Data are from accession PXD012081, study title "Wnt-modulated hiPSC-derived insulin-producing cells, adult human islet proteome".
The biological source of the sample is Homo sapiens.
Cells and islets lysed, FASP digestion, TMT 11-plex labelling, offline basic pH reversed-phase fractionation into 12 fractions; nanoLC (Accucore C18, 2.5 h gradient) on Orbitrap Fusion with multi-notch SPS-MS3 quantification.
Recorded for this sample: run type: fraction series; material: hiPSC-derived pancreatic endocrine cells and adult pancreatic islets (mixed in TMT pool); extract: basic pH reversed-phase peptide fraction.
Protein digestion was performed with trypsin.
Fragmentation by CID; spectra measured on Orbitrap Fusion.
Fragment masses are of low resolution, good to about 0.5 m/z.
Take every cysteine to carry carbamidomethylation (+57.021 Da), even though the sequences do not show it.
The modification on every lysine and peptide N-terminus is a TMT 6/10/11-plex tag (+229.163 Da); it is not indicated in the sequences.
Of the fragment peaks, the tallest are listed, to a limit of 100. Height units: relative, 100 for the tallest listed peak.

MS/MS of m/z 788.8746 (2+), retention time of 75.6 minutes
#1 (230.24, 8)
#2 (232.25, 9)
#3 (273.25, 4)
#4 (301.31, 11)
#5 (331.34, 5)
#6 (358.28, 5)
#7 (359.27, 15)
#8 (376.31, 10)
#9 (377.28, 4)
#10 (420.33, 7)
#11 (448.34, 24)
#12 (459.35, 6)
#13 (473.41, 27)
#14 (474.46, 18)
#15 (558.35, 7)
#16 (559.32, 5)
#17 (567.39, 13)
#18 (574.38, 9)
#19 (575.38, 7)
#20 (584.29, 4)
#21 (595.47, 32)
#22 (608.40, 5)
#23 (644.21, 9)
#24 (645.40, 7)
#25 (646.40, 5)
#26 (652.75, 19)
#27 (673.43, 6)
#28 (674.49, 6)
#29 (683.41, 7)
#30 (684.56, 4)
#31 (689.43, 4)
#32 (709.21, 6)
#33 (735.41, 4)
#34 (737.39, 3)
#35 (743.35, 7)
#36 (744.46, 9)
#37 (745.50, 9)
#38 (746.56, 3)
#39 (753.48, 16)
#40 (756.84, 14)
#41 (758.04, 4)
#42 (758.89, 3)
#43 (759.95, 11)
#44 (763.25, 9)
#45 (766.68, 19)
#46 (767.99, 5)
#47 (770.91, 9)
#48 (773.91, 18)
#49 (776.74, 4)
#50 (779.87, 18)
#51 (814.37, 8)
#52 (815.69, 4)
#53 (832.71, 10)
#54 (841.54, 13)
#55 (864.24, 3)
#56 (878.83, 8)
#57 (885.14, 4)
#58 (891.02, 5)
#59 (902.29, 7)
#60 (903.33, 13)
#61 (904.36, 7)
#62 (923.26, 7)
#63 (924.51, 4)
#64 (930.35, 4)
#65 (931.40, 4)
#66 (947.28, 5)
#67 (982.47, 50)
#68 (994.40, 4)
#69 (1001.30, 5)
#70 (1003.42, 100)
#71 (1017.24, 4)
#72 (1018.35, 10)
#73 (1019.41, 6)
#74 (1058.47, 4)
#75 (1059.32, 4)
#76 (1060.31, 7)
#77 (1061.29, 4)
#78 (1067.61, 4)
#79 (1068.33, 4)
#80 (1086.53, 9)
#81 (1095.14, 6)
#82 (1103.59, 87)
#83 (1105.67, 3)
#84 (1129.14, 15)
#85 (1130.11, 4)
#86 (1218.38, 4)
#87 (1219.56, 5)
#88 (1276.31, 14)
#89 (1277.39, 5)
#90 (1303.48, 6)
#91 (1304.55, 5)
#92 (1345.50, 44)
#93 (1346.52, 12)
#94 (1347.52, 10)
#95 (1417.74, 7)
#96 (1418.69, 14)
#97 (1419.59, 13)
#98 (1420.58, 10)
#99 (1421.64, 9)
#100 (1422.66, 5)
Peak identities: y2 +GR 232.25; y7 814.37; y9 +PA 982.47; b1 +A 301.31; b2 +F 448.34; b3 +F 595.47; b5 +PA 763.25; b7 +CY 1086.53; b10 +SGD 1345.50; y5-H2O 473.41; b4-H2O 674.49; a1 273.25; a2 420.33; a3 567.39; a5 735.41; p-H2O²⁺ 779.87; b10+i 1346.52
Suggested sequence: AFFPACYSGDGR
Certainty: almost certain, 99%
Modifications: only the fixed ones; Calculated mass: 1575.7343 Da; Precursor error: +0.2 ppm; Intensity explained: 27%; Bonds covered: 6 of 11; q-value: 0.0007; Organism: Homo sapiens